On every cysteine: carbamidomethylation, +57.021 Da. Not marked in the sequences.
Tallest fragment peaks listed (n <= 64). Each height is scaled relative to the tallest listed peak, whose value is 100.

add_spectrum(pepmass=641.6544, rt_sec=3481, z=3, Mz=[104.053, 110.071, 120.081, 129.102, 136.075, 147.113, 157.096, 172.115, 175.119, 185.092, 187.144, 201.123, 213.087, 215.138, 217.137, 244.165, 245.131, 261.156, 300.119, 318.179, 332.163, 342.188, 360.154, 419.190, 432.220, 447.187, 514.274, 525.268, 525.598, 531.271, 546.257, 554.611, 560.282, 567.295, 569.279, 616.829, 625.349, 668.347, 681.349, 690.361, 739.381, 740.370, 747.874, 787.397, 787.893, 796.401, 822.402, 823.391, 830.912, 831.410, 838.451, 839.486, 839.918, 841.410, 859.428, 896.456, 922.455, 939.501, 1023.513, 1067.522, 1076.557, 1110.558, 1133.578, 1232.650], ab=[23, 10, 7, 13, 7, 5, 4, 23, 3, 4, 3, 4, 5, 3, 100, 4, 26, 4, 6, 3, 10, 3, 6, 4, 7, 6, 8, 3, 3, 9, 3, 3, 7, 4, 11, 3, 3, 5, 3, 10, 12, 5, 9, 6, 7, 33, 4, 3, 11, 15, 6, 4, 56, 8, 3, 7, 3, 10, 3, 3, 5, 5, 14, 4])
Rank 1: MISPDFVGHTVAVHNGNK (prob. 99%)
PTMs: none; Calculated monoisotopic mass: 1921.9469 Da; Error: -2.9 ppm; Share of listed intensity explained: 82%; Bond coverage: 17 of 17; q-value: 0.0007; Observed mass: 1921.941 Da; Residues whose order the peaks leave open: none
Fragment matches: immonium M (104.053) | immonium H (110.071) | immonium F (120.081) | y1-H2O (129.102) | y1 (147.113) | int(VG) (157.096) | int(SP) (185.092) | int(IS) (201.123) | int(PD) (213.087) | a2 (217.137) | b2 (245.131) | y2 (261.156) | int(SPD) (300.119) | y3 (318.179) | b3 (332.163) | int(PDF) (360.154) | int(DFVG) (419.190) | y4 (432.220) | int(SPDF) (447.187) | y15^3+ (531.271) | y16^3+ (560.282) | y11^2+ (567.295) | y5 (569.279) | y12^2+ (616.829) | y6 (668.347) | y13^2+ (690.361) | y7 (739.381) | y14^2+ (747.874) | y15-H2O^2+ (787.397) | y15-NH3^2+ (787.893) | y15^2+ (796.401) | b16-NH3^2+ (823.391) | y16-H2O^2+ (830.912) | y16-NH3^2+ (831.410) | y8 (838.451) | y16^2+ (839.918) | y17^2+ (896.456) | y9 (939.501) | y10 (1076.557) | y11 (1133.578) | y12 (1232.650)

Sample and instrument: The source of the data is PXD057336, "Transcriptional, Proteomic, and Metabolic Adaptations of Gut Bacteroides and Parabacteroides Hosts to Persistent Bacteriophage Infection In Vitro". Digested with trypsin. Instrument: Orbitrap Exploris 480; fragmentation: HCD.